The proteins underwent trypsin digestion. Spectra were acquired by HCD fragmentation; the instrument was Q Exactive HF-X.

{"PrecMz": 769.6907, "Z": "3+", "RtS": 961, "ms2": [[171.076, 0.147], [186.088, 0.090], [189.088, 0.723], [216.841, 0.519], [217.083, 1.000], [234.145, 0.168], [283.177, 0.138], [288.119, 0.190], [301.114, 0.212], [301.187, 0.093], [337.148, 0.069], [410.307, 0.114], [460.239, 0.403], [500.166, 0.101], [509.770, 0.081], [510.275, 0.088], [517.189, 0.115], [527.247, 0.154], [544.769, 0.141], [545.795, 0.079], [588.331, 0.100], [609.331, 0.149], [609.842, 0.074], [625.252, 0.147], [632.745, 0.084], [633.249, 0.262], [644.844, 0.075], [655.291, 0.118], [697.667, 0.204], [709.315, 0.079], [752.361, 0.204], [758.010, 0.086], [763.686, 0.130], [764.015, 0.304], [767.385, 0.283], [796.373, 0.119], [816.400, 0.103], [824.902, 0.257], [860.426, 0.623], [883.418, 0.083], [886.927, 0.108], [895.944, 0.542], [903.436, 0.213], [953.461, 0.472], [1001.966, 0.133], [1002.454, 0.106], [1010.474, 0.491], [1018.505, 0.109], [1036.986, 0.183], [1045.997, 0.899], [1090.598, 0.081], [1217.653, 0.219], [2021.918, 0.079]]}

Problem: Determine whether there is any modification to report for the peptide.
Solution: No modification to report.

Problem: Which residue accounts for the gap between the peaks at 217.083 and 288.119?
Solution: Gap 71.036: alanine (A), residue mass 71.037.

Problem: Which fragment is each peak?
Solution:
internal-AN	186.09
a2	189.09
b2	217.08
y2	234.15
b3	288.12
internal-AND	301.11
y4	460.24
b5-NH3	500.17
b5	517.19
y5	588.33
y11++	644.84
y20+++	697.67
p-H2O+++	763.69
p-NH3+++	764.02
y14++	767.39
y15-NH3++	816.40
y15++	824.90
y16++	860.43
y17-H2O++	886.93
y17++	895.94
y8	903.44
y18++	953.46
y19-NH3++	1001.97
y19++	1010.47
y20-H2O++	1036.99
y20++	1046.00

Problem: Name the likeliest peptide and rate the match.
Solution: SEANDAADSSAKEKGEEKPESK - secure